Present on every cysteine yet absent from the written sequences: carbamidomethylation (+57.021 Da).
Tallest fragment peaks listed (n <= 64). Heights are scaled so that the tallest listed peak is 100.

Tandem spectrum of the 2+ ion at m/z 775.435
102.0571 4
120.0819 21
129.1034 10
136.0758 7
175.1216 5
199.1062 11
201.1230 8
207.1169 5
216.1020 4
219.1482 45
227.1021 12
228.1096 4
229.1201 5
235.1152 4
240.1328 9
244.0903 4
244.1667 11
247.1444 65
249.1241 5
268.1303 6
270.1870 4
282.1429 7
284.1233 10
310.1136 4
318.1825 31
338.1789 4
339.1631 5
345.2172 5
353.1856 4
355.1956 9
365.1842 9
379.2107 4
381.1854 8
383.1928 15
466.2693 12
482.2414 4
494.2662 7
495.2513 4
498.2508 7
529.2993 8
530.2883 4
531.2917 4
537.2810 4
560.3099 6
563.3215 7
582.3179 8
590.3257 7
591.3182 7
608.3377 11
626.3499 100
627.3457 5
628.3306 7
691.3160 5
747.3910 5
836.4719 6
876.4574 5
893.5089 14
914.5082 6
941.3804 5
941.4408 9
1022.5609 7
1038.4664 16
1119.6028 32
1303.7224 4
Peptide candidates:
1. FVALPEGPIPPSTPK | 99%
Calculated monoisotopic mass: 1548.8552 Da
Share of listed intensity explained: 63%
Cleavages seen: 10 of 14
Protein match: Beta-galactosidase (GLB1, G1SPR5)
Location: 481-495
Fragment assignments: 244.1667 = y2, 345.2172 = y3, 529.2993 = y5, 626.3499 = y6, 836.4719 = y8, 893.5089 = y9, 1022.5609 = y10, 1119.6028 = y11, 560.3099 = y11++, 1303.7224 = y13, 247.1444 = b2, 318.1825 = b3, 129.1034 = y1-H2O, 608.3377 = y6-H2O, 219.1482 = a2, 199.1062 = internal-TP, 227.1021 = internal-PE, 282.1429 = internal-PPS, 284.1233 = internal-PEG, 383.1928 = internal-PPST, 591.3182 = internal-PEGPIP, 120.0819 = immonium F

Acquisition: The sample was prepared from Oryctolagus cuniculus. The sample: strain: paternal line R; material: seminal plasma; extract: 1D SDS-PAGE gel slices, in-gel trypsin digest. Enzymatic digestion was performed using trypsin. Spectra from TripleTOF 5600.